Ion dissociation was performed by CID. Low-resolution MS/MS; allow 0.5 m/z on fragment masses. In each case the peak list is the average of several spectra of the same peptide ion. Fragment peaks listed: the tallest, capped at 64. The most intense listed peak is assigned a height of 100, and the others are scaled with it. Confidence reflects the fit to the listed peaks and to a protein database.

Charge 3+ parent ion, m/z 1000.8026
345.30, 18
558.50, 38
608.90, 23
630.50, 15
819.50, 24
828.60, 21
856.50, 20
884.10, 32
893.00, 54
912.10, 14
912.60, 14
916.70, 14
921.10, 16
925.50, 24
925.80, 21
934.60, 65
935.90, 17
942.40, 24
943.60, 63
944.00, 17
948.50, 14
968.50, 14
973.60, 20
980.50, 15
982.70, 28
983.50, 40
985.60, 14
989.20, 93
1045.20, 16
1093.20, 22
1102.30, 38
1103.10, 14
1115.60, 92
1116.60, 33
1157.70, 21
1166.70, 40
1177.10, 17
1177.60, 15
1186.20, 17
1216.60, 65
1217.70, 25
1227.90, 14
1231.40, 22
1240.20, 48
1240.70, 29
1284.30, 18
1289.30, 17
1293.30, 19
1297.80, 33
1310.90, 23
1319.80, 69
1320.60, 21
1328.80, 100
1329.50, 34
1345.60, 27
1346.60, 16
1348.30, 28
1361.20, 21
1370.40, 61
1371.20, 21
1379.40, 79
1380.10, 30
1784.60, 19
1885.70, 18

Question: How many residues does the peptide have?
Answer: 26 residues in total.

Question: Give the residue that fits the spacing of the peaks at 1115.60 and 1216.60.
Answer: Observed 101.00, residue mass 101.05, matched to threonine (T).

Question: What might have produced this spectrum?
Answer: GTFTDFENTFEHTQETPM[Oxidation]QLTLATPK 99%

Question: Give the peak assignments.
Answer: 1328.80 [b23 2+], 1115.60 [y10], 1379.40 [b24 2+], 1319.80 [b23-H2O 2+], 1216.60 [y11], 934.60 [b16-H2O 2+], 943.60 [b16 2+], 893.00 [b15 2+], 1240.20 [y21 2+], 1166.70 [y20 2+], 1102.30 [y19 2+], 558.50 [y10 2+], 1297.80 [y22 2+], 1116.60 [y10 isotope], 884.10 [b15-H2O 2+], 1348.30 [y23 2+], 1345.60 [y12], 1217.70 [y11 isotope], 819.50 [b14-H2O 2+], 1093.20 [y19-H2O 2+], 1157.70 [y20-H2O 2+], 828.60 [b14 2+], 856.50 [y15 2+], 1293.30 [b22 2+], 1784.60 [b15], 345.30 [y3], 1284.30 [b22-H2O 2+], 1885.70 [b16], 1186.20 [b20 2+], 1289.30 [b11 or y22-NH3 2+], 1177.10 [b20-H2O 2+], 921.10 [y16 2+], 1045.20 [y18 2+], 1346.60 [y12 isotope], 630.50 [y6], 912.10 [y16-H2O 2+ or b8], 985.60 [y17-H2O 2+]

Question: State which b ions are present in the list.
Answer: b14, b15, b16, b20, b22, b23 and b24.

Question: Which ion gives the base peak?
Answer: Peak m/z 1328.80 -> b23 2+: the first 23 residues (GTFTDFENTFEHTQETPMQLTLA), charge 2+.

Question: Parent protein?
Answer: Fatty acid synthase subunit beta (fas1, Q9UUG0), residues 1422 to 1447.